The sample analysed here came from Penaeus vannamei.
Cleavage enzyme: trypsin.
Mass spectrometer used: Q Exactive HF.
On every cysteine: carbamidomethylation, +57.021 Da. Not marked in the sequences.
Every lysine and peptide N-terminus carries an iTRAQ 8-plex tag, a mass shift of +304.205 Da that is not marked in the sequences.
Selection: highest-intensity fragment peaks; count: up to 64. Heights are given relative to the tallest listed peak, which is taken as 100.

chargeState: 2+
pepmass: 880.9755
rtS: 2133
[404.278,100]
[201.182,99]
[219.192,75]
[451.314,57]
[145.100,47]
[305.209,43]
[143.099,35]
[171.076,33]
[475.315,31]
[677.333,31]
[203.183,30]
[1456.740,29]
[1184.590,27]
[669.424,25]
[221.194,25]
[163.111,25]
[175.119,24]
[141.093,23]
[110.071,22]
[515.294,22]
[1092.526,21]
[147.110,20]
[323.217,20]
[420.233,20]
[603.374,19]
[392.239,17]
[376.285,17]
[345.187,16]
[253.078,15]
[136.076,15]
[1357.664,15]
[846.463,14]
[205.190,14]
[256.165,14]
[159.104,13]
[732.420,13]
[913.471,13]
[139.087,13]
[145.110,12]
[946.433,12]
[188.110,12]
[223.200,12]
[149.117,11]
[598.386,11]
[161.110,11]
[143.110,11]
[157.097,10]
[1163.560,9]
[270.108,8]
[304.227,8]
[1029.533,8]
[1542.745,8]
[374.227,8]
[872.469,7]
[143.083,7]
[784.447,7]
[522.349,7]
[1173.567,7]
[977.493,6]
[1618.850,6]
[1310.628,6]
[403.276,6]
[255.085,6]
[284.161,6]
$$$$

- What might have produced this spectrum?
  VAQENMDAFK
Reliability: 0.99

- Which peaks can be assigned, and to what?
  305.209: tag ion; 376.285: a1+; 404.278: b1+; 451.314: y1+; 475.315: b2+; 598.386: y2+; 603.374: b3+; 669.424: y3+; 732.420: b4+; 784.447: y4+; 846.463: b5+; 872.469: prec-NH3++; 977.493: b6+; 1029.533: y6+; 1092.526: b7+; 1163.560: b8+; 1310.628: b9+; 1357.664: y9+

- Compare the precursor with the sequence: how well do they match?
  From the calculated m/z, 880.9767, an error of -1.4 ppm follows.

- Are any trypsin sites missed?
  No, none.

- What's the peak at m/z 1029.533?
  The ion at m/z 1029.533 is y6+, corresponding to the last 6 residues (NMDAFK), charge 1+.

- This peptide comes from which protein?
  Alpha catenin (A0A411J051), residues 486 to 495; number of other genes with the same peptide: 2.